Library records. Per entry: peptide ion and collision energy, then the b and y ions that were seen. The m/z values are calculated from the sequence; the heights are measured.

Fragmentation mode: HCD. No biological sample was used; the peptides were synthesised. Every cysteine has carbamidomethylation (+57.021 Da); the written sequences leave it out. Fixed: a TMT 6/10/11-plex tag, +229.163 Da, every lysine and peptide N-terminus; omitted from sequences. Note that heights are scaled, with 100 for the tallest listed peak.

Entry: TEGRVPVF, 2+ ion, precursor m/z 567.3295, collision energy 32
	166.09 (15) <y1>
	265.15 (8) <y2>
	331.22 (17) <b1>
	337.20 (100) <b4++>
	337.70 (42) <y6++>
	362.21 (45) <y3>
	386.73 (38) <b5++>
	435.26 (19) <b6++>
	460.26 (42) <b2>
	461.28 (19) <y4>
	484.79 (66) <b7++>
	517.28 (8) <b3>
	673.38 (17) <b4>
	674.40 (55) <y6>
	772.45 (6) <b5>
	803.44 (23) <y7>
	968.57 (2) <b7>

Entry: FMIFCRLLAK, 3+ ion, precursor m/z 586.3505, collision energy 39
	376.28 (100) <y1>
	377.24 (32) <b1>
	447.31 (96) <y2>
	508.28 (37) <b2>
	542.79 (49) <b6++>
	560.40 (63) <y3>
	568.84 (9) <y7++>
	599.33 (9) <b7++>
	621.36 (59) <b3>
	625.39 (14) <y8++>
	673.48 (53) <y4>
	690.91 (48) <y9++>
	768.43 (38) <b4>
	928.46 (11) <b5>

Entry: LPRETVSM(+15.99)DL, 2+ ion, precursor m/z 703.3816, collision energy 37
	132.10 (15) <y1>
	247.13 (42) <y2>
	343.25 (100) <b1>
	394.16 (6) <y3>
	413.75 (24) <b5++>
	440.31 (3) <b2>
	463.29 (21) <b6++>
	481.20 (6) <y4>
	506.80 (52) <b7++>
	580.32 (12) <b8++>
	596.41 (3) <b3>
	637.83 (58) <b9++>
	826.50 (6) <b5>
	925.57 (6) <b6>
	1012.60 (9) <b7>
	1063.51 (15) <y9>

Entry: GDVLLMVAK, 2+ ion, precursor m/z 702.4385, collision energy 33
	287.19 (17) <b1>
	376.28 (100) <y1>
	402.22 (94) <b2>
	447.31 (67) <y2>
	501.29 (50) <b3>
	546.38 (56) <y3>
	614.37 (83) <b4>
	677.42 (83) <y4>
	727.46 (78) <b5>
	790.51 (56) <y5>
	858.50 (72) <b6>
	903.59 (39) <y6>
	957.56 (39) <b7>
	1002.66 (33) <y7>
	1028.60 (22) <b8>
	1117.69 (11) <y8>

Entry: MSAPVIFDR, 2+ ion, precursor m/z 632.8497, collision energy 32
	175.12 (100) <y1>
	290.15 (2) <y2>
	361.21 (24) <b1>
	437.21 (3) <y3>
	448.24 (20) <b2>
	519.28 (39) <b3>
	550.30 (4) <y4>
	616.33 (6) <b4>
	715.40 (51) <b5>
	746.42 (18) <y6>
	817.46 (10) <y7>
	828.49 (36) <b6>
	904.49 (33) <y8>
	975.55 (6) <b7>
	1090.58 (44) <b8>